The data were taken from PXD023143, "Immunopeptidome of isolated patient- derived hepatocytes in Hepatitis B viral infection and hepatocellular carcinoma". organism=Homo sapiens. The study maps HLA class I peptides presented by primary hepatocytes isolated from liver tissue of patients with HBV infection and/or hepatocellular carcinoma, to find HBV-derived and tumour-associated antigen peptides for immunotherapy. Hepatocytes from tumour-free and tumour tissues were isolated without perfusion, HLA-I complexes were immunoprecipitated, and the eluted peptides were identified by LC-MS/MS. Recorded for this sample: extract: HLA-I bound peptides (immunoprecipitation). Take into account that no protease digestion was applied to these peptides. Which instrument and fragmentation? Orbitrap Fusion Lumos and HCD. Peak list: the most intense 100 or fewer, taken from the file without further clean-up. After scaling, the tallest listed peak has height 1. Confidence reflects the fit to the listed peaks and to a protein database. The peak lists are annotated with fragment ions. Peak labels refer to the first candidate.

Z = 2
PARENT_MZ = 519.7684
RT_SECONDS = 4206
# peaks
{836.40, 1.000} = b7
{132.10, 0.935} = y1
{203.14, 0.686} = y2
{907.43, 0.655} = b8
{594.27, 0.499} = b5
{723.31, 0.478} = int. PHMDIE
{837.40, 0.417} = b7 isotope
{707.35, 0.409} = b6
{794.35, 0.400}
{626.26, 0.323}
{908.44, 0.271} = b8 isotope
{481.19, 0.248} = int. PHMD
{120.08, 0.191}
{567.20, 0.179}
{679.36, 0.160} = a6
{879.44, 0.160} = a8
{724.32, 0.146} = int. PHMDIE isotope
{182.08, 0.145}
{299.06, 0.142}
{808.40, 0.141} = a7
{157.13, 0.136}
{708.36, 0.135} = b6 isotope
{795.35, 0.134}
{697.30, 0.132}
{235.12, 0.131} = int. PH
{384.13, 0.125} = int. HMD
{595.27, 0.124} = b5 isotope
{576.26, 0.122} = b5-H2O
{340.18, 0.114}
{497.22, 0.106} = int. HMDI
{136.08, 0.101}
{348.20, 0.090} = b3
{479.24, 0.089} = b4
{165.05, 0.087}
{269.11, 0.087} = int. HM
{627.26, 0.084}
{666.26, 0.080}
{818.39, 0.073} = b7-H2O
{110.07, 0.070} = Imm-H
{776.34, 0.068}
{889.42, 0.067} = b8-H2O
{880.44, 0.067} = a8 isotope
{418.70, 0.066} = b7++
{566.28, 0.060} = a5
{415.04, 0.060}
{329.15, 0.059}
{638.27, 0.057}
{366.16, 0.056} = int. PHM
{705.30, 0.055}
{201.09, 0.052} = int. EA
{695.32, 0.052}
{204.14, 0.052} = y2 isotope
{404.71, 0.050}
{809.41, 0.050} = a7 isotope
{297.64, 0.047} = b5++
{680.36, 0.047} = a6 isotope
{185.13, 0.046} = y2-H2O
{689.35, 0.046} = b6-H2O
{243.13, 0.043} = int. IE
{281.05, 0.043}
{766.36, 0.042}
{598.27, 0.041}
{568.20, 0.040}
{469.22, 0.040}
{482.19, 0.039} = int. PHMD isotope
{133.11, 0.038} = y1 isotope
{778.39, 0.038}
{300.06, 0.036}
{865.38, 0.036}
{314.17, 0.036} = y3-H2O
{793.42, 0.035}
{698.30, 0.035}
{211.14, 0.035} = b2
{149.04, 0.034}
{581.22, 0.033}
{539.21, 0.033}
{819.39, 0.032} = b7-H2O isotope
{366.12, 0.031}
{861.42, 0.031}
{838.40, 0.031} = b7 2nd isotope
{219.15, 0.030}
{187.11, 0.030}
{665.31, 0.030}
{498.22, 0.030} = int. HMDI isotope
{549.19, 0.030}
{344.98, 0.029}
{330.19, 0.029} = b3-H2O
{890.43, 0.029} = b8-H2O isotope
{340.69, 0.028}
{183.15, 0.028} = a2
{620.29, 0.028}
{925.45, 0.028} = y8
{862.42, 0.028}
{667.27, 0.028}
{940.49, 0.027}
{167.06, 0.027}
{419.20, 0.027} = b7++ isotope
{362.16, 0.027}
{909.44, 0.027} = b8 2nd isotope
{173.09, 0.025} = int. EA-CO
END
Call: IPHMDIEAL
Certainty: 99%
Alternative assignments: none found
Chemical formula: C46H75N11O14S
Precursor error: +0.7 ppm
Explained intensity: 71%
Cleavages seen: 8 of 8
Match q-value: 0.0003
Source protein: Large ribosomal subunit protein uL1 (RPL10A, P62906)
Measured neutral mass: 1037.522 Da
Order not shown by the fragments: none